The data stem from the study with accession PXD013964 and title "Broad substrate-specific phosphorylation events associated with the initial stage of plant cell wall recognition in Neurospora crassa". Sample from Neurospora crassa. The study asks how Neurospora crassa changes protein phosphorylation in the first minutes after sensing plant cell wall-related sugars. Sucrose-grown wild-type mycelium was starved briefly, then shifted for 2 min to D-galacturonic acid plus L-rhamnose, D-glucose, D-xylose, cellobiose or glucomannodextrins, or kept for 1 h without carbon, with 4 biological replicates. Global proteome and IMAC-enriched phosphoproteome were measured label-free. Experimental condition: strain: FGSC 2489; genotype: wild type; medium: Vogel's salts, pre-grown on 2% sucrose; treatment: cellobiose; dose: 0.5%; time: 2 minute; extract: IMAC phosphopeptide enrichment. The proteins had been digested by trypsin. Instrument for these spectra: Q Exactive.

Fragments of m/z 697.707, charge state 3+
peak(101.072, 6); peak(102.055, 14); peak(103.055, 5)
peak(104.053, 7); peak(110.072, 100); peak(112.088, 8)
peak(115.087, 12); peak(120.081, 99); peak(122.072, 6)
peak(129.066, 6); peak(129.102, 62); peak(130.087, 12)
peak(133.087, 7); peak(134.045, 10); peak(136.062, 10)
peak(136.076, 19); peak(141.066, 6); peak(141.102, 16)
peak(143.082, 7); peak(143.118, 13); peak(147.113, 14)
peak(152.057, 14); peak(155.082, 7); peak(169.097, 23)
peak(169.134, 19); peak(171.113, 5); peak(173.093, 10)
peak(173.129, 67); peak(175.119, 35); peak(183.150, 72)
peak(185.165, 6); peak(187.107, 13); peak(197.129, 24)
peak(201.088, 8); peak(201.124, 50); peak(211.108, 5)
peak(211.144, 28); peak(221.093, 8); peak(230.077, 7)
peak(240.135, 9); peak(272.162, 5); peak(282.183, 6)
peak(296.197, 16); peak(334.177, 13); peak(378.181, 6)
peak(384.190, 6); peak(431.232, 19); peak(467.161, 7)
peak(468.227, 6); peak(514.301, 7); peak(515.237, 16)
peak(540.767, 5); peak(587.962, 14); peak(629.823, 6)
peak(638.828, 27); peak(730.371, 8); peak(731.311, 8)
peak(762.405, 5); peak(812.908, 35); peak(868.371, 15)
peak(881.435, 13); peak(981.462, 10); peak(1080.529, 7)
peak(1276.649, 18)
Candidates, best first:
1. SIAPIYGIPVVLHTDHC(cam)AK, 99%
Elemental formula: C95H151N25O26S; Theoretical neutral mass: 2090.0983 Da; Intensity explained: 44%; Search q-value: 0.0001; Organism: Neurospora crassa; Residues the ladder does not order: S1-I2, P4-I8, P9-V10, T14-D15, C17-A18
Assignments: 110.072 -> immonium H | 173.129 -> a2 | 129.102 -> y1-H2O | 201.124 -> b2 | 638.828 -> y11²⁺ | 136.076 -> immonium Y | 431.232 -> internal-PIYG | 1276.649 -> y11 | 296.197 -> internal-PVV | 515.237 -> y4 | 868.371 -> y7 | 147.113 -> y1 | 334.177 -> internal-IYG | 130.087 -> y1-NH3 | 981.462 -> y8 | 731.311 -> y6 | 1080.529 -> y9 | 629.823 -> y11-H2O²⁺ | 378.181 -> y3 | 282.183 -> internal-IAP | 272.162 -> b3 | 540.767 -> y9²⁺